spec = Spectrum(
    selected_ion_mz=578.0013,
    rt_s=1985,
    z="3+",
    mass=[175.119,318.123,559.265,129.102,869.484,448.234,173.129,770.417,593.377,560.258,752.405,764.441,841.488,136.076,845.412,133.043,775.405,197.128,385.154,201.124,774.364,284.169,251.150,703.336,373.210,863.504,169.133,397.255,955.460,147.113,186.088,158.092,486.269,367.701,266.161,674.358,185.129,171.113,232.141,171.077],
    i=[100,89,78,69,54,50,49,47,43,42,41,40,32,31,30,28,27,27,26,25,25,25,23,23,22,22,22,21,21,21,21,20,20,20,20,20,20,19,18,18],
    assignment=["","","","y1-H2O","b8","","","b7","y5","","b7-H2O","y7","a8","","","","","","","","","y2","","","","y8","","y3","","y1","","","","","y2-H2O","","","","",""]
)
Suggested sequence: [Carbamidomethyl]-GTSRPITVVGNPVLHK, unlikely
Observed mass: 1730.982 Da

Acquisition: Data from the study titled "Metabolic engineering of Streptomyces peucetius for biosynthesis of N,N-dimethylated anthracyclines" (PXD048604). Source species: Streptomyces peucetius subsp. caesius. The digestion used trypsin. Note that the data were acquired on Q Exactive HF with HCD fragmentation.